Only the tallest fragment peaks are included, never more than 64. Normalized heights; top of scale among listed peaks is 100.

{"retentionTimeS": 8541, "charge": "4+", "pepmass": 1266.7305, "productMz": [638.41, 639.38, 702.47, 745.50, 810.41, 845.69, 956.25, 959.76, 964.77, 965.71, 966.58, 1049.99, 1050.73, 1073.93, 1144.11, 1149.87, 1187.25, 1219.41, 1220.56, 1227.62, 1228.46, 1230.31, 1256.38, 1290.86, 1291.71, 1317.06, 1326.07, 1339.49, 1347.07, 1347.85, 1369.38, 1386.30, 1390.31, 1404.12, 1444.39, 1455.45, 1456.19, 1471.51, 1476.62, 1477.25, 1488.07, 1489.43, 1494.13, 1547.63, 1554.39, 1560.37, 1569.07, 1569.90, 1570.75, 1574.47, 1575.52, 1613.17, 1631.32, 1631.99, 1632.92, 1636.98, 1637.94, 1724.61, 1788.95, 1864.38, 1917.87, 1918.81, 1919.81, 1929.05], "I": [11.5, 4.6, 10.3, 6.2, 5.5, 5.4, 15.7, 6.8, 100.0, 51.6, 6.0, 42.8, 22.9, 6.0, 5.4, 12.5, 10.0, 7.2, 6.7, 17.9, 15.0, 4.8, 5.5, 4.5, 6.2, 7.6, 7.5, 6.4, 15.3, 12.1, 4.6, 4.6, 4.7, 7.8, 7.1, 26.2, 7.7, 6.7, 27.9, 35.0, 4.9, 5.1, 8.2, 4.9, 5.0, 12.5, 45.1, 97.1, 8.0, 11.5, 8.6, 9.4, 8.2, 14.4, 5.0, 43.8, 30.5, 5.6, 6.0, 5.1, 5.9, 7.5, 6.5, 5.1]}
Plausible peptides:
* [TMT6plex]-K[TMT6plex]DGSASGTTLLEALDC[Nethylmaleimide]ILPPTRPTDK[TMT6plex]PLRLPLQDVYK[TMT6plex] - 90%
PTMs: a TMT 6/10/11-plex tag on the N-terminus, a TMT 6/10/11-plex tag on K1, N-ethylmaleimide on C16, a TMT 6/10/11-plex tag on K26 and a TMT 6/10/11-plex tag on K37 | Formula: C216[13C]16H384N52[15N]4O66S | Calculated monoisotopic mass: 5062.8552 Da | Precursor mass error: +7.4 ppm | Share of listed intensity explained: 29% | Source protein: Elongation factor 1-alpha 1 (Eef1a1, P10126) | Protein positions: 219-255 | Observed mass: 5062.893 Da
Peak assignments:
- y3, 638.41
- y12(2+), 964.77
- y19(2+), 1347.07
- y22(3+), 1049.99
- y23(2+), 1631.32
- b2, 702.47
- b11(2+), 745.50
- b13(2+), 845.69
- b15, 1917.87
- b15(2+), 959.76
- b25(2+), 1569.07
- y3+i, 639.38
- b15+i, 1918.81

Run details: The analysed material came from Mus musculus. The study developed a mass spectrometric method to detect selenium incorporated into proteins in place of sulfur, focusing on thermogenic adipose tissue in mice. It examined facultative selenocysteine incorporation at cysteine sites such as UCP1 C253 and the effect of dietary selenium supplementation. The digesting enzyme was trypsin. Instrument and fragmentation method: LTQ Orbitrap Velos, CID. Expect fragment mass errors of up to 0.5 m/z.